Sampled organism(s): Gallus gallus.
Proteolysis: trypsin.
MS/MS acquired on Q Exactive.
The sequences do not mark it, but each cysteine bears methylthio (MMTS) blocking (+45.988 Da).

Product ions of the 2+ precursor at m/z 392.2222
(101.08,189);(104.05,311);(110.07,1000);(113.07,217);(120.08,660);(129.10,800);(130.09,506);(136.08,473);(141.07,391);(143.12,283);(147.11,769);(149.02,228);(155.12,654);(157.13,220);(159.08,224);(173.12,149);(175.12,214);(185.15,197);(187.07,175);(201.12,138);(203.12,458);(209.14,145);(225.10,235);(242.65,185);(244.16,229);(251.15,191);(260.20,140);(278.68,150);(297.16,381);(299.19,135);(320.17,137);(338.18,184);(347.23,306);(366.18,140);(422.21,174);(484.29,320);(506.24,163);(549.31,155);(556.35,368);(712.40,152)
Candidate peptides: {"ADLHSIK": "99%"}
Modified residues: none | Chemical formula: C34H58N10O11 | Theoretical neutral mass: 782.4287 Da | Mass error: +1.5 ppm | Explained intensity: 35% | Cleavages seen: 6 of 6 | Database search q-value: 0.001 | Source protein: Alpha-actinin-4 (ACTN4, Q90734) | Location: 591-597 | Precursor neutral mass: 782.430 Da | Cleavage: one end was not made by the enzyme | Order not fixed by the main ion series: none
Assigned peaks: y1 +K at 147.11, y2 +I at 260.20, y3 +S at 347.23, y4 +H at 484.29, y4++ at 242.65, y5++ +L at 299.19, y6 +D at 712.40, b2 +AD at 187.07, y1-NH3 at 130.09, b5-H2O at 506.24, internal-LHS-H2O at 320.17, internal-LHS at 338.18, internal-DLH at 366.18, Imm-H at 110.07